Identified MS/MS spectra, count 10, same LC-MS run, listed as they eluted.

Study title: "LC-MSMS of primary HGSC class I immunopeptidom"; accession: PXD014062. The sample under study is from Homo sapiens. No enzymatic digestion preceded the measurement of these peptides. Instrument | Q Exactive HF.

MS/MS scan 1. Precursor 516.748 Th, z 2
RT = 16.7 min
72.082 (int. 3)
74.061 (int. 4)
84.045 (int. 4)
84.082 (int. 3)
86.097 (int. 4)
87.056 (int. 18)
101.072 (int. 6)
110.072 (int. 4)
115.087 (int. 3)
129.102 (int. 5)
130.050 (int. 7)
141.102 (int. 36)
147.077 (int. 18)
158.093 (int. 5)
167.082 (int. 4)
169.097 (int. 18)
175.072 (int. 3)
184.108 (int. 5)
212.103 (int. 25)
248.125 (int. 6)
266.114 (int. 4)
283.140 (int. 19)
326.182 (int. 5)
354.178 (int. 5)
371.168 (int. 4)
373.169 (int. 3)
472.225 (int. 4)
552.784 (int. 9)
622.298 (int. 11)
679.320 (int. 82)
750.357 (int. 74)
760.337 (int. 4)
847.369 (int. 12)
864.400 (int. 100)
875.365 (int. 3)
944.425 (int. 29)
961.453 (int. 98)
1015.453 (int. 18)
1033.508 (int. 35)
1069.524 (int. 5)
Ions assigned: 864.400 y8; 961.453 y9; 679.320 y6; 750.357 y7; 141.102 a2; 944.425 y9-NH3; 212.103 PN internal; 283.140 b3; 169.097 b2; 87.056 Imm-N; 147.077 y1; 847.369 y8-NH3; 622.298 y5; 130.050 y1-NH3; 248.125 y2; 101.072 Imm-Q; 326.182 a4; 184.108 PN-CO internal; 354.178 b4; 84.045 Imm-Q-NH3; 266.114 b3-NH3; 472.225 y9-H2O^2+; 74.061 Imm-T
Candidate: APNAGSRMTQ - confident, 99%
Chemical formula: C40H69N15O15S
Order taken from the database: S6-M8

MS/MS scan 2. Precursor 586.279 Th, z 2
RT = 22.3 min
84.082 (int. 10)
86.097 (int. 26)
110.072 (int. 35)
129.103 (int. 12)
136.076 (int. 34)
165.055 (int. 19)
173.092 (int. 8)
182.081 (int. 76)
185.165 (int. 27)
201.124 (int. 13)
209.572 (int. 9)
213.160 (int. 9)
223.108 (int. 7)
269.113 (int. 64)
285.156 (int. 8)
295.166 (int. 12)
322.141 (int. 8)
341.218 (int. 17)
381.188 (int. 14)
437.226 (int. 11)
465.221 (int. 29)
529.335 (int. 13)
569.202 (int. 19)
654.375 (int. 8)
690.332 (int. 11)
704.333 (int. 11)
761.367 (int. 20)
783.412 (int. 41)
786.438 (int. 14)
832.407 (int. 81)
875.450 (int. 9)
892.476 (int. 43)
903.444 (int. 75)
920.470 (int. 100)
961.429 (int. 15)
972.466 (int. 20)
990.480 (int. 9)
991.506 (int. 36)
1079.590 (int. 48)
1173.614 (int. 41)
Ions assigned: 832.407 b8; 182.081 y1; 903.444 b9; 269.113 y2; 110.072 Imm-H; 136.076 Imm-Y; 465.221 b4; 761.367 b7; 381.188 b7^2+; 437.226 a4; 690.332 b6; 990.480 b10; 875.450 a9; 322.141 y3-H2O
Candidate: AQQHPQAAASY - confident, 99%
Chemical formula: C50H74N16O17
Order taken from the database: A1-H4, P5-Q6

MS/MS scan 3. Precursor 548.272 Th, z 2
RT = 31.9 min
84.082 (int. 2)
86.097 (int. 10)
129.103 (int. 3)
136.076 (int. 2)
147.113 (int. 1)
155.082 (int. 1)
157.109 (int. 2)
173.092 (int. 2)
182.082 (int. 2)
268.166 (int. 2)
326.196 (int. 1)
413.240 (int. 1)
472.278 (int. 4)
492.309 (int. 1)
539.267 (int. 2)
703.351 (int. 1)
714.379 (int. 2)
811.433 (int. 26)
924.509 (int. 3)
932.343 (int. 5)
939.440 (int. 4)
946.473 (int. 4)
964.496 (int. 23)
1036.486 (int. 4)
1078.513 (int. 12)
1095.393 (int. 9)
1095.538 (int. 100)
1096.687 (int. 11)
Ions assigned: 1095.538 p; 946.473 b8; 939.440 y8; 539.267 p-H2O^2+; 703.351 b6
Candidate: RPSSFQSRM - probable, 90%
Chemical formula: C45H74N16O14S
Order taken from the database: P2-Q6, S7-R8

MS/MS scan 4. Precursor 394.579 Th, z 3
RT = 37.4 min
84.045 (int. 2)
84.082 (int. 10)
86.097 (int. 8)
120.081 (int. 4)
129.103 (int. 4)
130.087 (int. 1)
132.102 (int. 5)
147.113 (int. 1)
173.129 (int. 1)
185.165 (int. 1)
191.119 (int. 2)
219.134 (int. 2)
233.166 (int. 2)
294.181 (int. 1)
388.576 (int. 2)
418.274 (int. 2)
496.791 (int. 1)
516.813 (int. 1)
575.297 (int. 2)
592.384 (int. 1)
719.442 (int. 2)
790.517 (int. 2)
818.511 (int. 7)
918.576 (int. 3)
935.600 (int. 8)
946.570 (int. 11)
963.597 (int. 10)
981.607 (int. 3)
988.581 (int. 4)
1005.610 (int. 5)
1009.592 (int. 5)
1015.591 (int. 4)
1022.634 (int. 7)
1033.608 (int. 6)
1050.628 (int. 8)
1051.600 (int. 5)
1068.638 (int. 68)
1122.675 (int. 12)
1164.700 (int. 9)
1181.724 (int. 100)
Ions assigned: 1181.724 p; 946.570 b8-NH3; 963.597 b8; 935.600 a8; 1050.628 b9; 86.097 Imm-L/I; 1022.634 a9; 818.511 b7-NH3; 1033.608 b9-NH3; 132.102 y1; 219.134 y2; 84.045 Imm-Q-NH3; 418.274 b7^2+; 719.442 b6-NH3; 388.576 p-H2O^3+; 516.813 b9-H2O^2+
Candidate: RPRGRLVQSL - probable, 90%
Chemical formula: C50H92N20O13
Order taken from the database: R1-V7

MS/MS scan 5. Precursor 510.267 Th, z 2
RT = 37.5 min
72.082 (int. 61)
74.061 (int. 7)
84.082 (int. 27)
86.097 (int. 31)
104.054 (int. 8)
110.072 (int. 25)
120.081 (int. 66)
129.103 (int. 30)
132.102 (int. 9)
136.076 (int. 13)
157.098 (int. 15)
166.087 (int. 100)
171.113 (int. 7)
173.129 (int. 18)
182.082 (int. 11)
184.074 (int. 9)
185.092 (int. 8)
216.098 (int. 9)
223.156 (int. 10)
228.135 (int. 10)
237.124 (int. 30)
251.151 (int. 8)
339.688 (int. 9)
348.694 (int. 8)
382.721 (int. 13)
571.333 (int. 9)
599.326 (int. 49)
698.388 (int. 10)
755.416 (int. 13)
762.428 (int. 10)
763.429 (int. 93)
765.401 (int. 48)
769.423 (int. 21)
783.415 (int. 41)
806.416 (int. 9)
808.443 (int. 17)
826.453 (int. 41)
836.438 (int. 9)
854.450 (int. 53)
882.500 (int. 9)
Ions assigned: 166.087 y1; 120.081 Imm-F; 72.082 Imm-V; 854.450 b9; 599.326 b6; 765.401 b8-H2O; 826.453 a9; 783.415 b8; 237.124 y2; 157.098 PS-CO internal; 755.416 a8; 228.135 b2; 571.333 a6; 216.098 GGT internal; 339.688 b7-H2O^2+; 836.438 b9-H2O; 185.092 PS internal; 348.694 b7^2+; 74.061 Imm-T
Candidate: VQRGGTPSAF - confident, 99%
Chemical formula: C44H70N14O14
Order taken from the database: V1-Q2, R3-T6

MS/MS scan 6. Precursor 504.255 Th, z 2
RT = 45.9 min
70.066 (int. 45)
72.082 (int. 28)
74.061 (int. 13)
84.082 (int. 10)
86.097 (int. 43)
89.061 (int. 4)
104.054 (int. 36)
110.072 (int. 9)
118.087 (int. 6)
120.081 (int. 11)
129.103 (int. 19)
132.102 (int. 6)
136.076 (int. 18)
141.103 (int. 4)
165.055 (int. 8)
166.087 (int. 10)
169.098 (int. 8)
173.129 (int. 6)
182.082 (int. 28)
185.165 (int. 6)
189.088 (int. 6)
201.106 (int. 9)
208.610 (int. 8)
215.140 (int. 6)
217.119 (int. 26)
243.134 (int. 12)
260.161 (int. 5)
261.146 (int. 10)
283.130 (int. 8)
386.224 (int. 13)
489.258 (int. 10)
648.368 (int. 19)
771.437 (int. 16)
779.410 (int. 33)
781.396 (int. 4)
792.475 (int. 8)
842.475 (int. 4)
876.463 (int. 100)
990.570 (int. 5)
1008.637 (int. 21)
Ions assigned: 876.463 y8; 70.066 Imm-P; 104.054 Imm-M; 779.410 y7; 72.082 Imm-V; 648.368 y6; 74.061 Imm-T; 201.106 a2; 118.087 y1; 189.088 ST internal
Candidate: MPMSRVSTV - confident, 98%
Chemical formula: C41H74N12O13S2
Order taken from the database: S4-T8

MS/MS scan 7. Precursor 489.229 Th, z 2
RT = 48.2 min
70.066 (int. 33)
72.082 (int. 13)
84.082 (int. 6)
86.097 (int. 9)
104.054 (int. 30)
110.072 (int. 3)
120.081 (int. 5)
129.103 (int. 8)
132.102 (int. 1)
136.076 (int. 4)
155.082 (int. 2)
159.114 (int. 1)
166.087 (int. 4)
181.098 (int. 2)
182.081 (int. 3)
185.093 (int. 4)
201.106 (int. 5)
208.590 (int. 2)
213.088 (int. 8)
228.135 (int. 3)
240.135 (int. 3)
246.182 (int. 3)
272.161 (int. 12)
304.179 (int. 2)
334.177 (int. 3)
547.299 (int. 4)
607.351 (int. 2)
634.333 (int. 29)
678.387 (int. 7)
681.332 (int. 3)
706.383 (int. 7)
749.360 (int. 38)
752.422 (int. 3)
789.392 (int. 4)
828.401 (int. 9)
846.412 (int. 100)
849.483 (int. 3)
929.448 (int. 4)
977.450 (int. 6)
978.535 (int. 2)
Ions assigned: 846.412 y8; 749.360 y7; 70.066 Imm-P; 104.054 Imm-M; 634.333 y6; 828.401 y8-H2O; 213.088 PD internal; 977.450 p; 201.106 a2; 120.081 Imm-F; 185.093 PD-CO internal; 547.299 y5; 166.087 y1; 334.177 y3
Candidate: MPDSGRPAF - confident, 99%
Chemical formula: C42H64N12O13S
Order taken from the database: G5-R6, P7-A8

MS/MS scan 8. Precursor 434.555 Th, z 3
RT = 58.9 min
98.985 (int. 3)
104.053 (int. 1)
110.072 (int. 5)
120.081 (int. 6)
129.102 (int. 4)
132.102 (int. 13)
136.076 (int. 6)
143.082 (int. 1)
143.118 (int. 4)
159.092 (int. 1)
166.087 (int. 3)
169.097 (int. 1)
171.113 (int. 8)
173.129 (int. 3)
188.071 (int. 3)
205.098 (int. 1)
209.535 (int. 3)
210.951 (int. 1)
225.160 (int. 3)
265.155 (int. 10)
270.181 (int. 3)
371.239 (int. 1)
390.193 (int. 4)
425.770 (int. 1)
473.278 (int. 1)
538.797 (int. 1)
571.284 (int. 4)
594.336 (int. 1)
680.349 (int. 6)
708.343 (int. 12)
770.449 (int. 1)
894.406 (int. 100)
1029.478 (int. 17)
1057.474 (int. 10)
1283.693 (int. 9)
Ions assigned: 894.406 b8; 1029.478 a9; 132.102 y1; 708.343 b6; 1057.474 b9; 136.076 Imm-Y; 680.349 a6; 110.072 Imm-H; 571.284 b5; 390.193 b7^2+
Candidate: RPSETHADYLL - confident, 99%
Chemical formula: C57H88N16O19
Order taken from the database: R1-T5

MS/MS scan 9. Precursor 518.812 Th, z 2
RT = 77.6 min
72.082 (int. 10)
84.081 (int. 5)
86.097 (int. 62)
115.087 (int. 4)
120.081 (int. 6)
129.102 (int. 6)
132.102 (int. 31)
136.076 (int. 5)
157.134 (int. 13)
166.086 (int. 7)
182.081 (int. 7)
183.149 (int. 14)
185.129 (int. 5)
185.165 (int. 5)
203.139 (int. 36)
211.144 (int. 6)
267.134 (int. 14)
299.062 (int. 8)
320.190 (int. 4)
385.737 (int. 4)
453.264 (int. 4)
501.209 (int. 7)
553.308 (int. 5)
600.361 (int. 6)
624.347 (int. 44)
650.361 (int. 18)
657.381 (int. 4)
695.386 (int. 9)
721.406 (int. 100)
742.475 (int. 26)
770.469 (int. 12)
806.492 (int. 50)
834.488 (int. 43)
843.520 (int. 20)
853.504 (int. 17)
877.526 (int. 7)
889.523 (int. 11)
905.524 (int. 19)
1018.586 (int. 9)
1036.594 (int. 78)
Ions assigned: 721.406 b7; 86.097 Imm-L/I; 806.492 a8; 624.347 b6; 834.488 b8; 203.139 y2; 132.102 y1; 905.524 b9; 650.361 PRGLEP internal; 183.149 PI-CO internal; 877.526 a9; 211.144 PI internal; 553.308 PRGLE internal; 185.129 y2-H2O; 453.264 b9^2+
Candidate: APRGLEPIAI - probable, 90%
Chemical formula: C47H81N13O13
Order taken from the database: A1-E6

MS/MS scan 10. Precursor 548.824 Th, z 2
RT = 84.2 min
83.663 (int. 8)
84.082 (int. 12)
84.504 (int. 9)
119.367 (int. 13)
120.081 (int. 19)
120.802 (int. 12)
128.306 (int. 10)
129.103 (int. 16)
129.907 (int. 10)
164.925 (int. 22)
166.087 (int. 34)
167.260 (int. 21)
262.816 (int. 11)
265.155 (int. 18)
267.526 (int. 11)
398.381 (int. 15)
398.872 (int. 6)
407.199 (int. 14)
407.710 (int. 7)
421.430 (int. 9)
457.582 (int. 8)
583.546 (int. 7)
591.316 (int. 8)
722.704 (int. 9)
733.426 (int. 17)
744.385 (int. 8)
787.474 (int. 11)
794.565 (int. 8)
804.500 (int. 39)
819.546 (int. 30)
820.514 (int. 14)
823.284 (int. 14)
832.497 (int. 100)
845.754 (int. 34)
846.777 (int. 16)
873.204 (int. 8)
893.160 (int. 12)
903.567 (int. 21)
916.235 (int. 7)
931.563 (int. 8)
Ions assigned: 832.497 b7; 804.500 a7; 166.087 y1; 903.567 a8; 120.081 Imm-F; 265.155 y2; 733.426 b6; 84.082 Imm-K-NH3; 931.563 b8
Candidate: KIKSFEVVF - probable, 90%
Chemical formula: C54H85N11O13
Order taken from the database: K1-E6